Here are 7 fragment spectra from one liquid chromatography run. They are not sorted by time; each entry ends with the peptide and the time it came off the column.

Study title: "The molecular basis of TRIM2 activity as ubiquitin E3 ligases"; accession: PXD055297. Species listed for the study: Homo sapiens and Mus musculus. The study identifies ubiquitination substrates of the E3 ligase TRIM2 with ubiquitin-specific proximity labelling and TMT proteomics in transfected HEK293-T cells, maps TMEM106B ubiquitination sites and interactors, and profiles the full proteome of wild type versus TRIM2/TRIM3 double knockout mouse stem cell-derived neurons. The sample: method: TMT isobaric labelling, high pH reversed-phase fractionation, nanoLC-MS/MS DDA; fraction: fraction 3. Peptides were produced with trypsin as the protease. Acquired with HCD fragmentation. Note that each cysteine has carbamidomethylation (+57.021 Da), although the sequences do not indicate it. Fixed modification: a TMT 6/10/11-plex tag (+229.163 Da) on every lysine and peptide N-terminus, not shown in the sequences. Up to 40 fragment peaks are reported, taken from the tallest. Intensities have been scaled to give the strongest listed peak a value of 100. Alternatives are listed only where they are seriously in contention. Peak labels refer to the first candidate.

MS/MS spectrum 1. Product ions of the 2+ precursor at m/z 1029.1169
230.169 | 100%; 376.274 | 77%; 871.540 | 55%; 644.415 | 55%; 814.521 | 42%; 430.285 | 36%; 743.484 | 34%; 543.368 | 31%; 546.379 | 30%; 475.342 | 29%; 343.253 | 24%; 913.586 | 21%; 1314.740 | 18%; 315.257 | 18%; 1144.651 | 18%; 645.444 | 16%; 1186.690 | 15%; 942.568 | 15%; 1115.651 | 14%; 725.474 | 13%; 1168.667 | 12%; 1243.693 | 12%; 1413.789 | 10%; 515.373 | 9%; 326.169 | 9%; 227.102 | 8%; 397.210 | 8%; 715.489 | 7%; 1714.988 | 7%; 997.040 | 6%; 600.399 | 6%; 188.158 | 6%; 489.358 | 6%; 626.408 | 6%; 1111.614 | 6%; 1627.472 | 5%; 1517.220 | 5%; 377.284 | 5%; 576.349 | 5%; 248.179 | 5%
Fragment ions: 227.10 (int(PE)) | 230.17 (whole tag) | 315.26 (a1) | 326.17 (int(PEV)) | 343.25 (b1) | 376.27 (y1) | 397.21 (int(APEV)) | 430.29 (b2) | 475.34 (y2) | 515.37 (a3) | 543.37 (b3) | 546.38 (y3) | 626.41 (b4-H2O) | 644.42 (b4) | 645.44 (y4) | 715.49 (a5) | 725.47 (b5-H2O) | 743.48 (b5) | 814.52 (b6) | 871.54 (y6) | 913.59 (b7) | 942.57 (y7) | 1115.65 (b9) | 1144.65 (y9) | 1168.67 (b10-H2O) | 1186.69 (b10) | 1243.69 (y10) | 1314.74 (y11) | 1714.99 (y15)
Candidate: LSLTVAVDSAPEVAVK - 99%
Elution time: 83.6 minutes

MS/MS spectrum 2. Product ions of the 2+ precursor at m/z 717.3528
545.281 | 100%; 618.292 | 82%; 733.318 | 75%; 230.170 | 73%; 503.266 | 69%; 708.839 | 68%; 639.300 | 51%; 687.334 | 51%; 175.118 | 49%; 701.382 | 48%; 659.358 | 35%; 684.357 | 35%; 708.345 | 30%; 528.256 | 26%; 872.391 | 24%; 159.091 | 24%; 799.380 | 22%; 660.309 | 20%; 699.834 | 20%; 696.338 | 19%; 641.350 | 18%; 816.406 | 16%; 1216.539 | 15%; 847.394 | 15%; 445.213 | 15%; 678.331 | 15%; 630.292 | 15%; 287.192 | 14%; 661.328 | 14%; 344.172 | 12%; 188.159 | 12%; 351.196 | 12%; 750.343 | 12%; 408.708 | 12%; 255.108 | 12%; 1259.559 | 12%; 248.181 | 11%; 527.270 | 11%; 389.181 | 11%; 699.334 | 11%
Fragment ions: 159.09 (W immonium) | 175.12 (y1) | 230.17 (whole tag) | 287.19 (b1) | 344.17 (y2-NH3) | 351.20 (y5++) | 408.71 (y6++) | 445.21 (b6++) | 503.27 (b3) | 527.27 (y4-H2O) | 528.26 (y4-NH3) | 545.28 (y4) | 618.29 (b4) | 630.29 (b9++) | 684.36 (y5-NH3) | 701.38 (y5) | 708.35 (parent-H2O++) | 708.84 (parent-NH3++) | 733.32 (b5) | 799.38 (y6-NH3) | 816.41 (y6) | 872.39 (b6-NH3)
Candidate: GTDDDRPSWR - 99%
Elution time: 20.3 minutes

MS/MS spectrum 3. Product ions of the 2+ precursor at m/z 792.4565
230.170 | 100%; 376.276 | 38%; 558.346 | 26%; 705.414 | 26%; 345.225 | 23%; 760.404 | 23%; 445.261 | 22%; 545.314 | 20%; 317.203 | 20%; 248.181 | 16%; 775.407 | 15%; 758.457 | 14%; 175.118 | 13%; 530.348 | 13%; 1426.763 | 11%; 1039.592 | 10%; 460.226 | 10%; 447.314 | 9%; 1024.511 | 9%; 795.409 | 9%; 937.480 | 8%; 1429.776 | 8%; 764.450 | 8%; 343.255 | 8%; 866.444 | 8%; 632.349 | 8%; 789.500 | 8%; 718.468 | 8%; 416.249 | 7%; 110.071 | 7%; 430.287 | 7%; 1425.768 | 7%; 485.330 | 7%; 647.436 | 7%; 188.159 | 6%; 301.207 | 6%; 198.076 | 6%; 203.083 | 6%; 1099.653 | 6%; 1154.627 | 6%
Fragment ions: 230.17 (whole tag) | 317.20 (b1) | 376.28 (y1) | 430.29 (b2) | 447.31 (y2) | 545.31 (b3) | 632.35 (b4) | 647.44 (y4) | 718.47 (y5) | 789.50 (y6) | 795.41 (b5) | 866.44 (b6) | 937.48 (b7) | 1024.51 (b8) | 1039.59 (y8) | 1154.63 (y9)
Candidate: SLDSYAASLAK - 99%
Elution time: 63.8 minutes

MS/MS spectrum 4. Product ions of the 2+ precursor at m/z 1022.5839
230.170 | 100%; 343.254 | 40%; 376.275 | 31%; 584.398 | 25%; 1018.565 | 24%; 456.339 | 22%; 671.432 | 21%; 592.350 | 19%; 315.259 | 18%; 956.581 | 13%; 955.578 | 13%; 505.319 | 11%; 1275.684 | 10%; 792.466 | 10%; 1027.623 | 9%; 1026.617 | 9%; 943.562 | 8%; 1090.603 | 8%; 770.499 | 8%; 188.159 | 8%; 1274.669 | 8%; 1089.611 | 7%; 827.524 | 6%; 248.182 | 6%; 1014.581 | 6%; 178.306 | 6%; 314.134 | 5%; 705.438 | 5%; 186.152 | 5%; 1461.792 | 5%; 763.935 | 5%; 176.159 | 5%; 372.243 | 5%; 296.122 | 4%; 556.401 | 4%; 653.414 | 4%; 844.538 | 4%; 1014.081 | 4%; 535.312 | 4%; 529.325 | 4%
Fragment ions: 230.17 (whole tag) | 296.12 (int(PES-H2O)) | 314.13 (int(PES)) | 315.26 (a1) | 343.25 (b1) | 376.28 (y1) | 456.34 (b2) | 505.32 (y2) | 556.40 (a3) | 584.40 (b3) | 592.35 (y3) | 653.41 (b4-H2O) | 671.43 (b4) | 705.44 (y4) | 770.50 (b5) | 792.47 (y5) | 827.52 (b6) | 955.58 (b7) | 956.58 (b7 13C) | 1014.08 (parent-NH3++) | 1014.58 (parent-NH3++ 13C) | 1018.57 (y7) | 1026.62 (b8) | 1027.62 (b8 13C) | 1089.61 (y8) | 1274.67 (y10)
Candidate: LLQSVGQAPESISEK - 99%
Elution time: 67.5 minutes

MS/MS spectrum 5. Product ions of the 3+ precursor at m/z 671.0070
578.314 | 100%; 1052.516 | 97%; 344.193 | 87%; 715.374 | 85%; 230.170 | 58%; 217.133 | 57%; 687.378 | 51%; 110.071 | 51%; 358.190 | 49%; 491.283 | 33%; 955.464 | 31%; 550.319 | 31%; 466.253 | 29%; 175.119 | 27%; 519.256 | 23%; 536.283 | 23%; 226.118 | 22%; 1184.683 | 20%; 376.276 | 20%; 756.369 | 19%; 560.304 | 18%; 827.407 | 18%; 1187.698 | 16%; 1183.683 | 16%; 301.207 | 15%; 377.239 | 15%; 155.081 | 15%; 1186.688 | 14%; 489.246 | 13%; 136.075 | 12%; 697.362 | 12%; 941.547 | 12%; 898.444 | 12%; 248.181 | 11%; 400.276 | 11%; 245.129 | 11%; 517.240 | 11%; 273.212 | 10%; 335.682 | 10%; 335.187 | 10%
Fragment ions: 110.07 (H immonium) | 136.08 (Y immonium) | 155.08 (int(PG)) | 175.12 (y1) | 217.13 (int(PF-CO)) | 226.12 (int(PGA)) | 230.17 (whole tag) | 245.13 (int(PF)) | 358.19 (b4++) | 377.24 (b1) | 491.28 (b2) | 517.24 (int(PGAAGY)) | 519.26 (y4-NH3) | 536.28 (y4) | 550.32 (a3) | 560.30 (b3-H2O) | 578.31 (b3) | 687.38 (a4) | 697.36 (b4-H2O) | 715.37 (b4) | 756.37 (y6) | 827.41 (y7) | 898.44 (y8) | 955.46 (y9) | 1052.52 (y10)
Candidate: FNSHPFPGAAGYPTYR - 99%
Elution time: 54.6 minutes

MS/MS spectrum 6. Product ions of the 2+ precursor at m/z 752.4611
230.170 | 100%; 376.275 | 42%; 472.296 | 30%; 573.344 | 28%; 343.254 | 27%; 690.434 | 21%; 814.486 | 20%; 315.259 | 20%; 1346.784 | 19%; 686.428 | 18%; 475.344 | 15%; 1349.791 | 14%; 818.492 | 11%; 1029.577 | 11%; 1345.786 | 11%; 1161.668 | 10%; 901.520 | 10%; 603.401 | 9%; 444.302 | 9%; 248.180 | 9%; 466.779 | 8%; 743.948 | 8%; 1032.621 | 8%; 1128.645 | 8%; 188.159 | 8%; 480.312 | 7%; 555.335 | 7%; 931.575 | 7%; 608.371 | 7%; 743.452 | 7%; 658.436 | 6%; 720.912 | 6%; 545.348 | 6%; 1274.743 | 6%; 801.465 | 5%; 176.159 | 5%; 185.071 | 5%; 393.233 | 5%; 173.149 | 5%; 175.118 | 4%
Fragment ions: 230.17 (whole tag) | 315.26 (a1) | 343.25 (b1) | 376.28 (y1) | 444.30 (a2) | 472.30 (b2) | 475.34 (y2) | 545.35 (a3) | 555.34 (b3-H2O) | 573.34 (b3) | 603.40 (y3) | 658.44 (a4) | 686.43 (b4) | 690.43 (y4) | 743.45 (parent-H2O++) | 743.95 (parent-NH3++) | 801.47 (y5-NH3) | 814.49 (b5) | 818.49 (y5) | 901.52 (b6) | 931.58 (y6) | 1029.58 (b7) | 1032.62 (y7) | 1128.65 (b8) | 1161.67 (y8)
Candidate: LETLQSQVK - 99%
Elution time: 53.8 minutes

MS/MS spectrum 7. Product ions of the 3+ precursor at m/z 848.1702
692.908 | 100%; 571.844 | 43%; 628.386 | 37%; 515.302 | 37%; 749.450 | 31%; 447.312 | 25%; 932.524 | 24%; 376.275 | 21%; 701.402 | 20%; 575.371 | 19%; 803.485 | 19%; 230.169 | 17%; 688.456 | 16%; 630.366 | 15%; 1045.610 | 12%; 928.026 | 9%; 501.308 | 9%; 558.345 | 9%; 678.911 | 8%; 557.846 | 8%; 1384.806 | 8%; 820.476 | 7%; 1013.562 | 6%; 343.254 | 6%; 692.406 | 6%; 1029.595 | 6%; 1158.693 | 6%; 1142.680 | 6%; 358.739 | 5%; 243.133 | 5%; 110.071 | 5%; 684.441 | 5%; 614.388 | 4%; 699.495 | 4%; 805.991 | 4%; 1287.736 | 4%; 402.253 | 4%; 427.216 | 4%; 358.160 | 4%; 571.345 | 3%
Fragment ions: 230.17 (whole tag) | 243.13 (int(EL)) | 358.16 (int(IED)) | 358.74 (b2++) | 376.28 (y1) | 402.25 (b3++) | 427.22 (int(SPEL)) | 447.31 (y2) | 515.30 (b5++) | 558.35 (y3-NH3) | 571.84 (b6++) | 575.37 (y3) | 628.39 (b7++) | 688.46 (y4) | 692.41 (y10-NH3++) | 692.91 (b8++) | 749.45 (b9++) | 803.49 (y5) | 805.99 (b10++) | 928.03 (b12++) | 932.52 (y6) | 1029.60 (b5) | 1045.61 (y7) | 1142.68 (b6) | 1158.69 (y8) | 1287.74 (y9) | 1384.81 (b8)
Candidate: KESPELLELIEDLQAK - 99%
Elution time: 87.2 minutes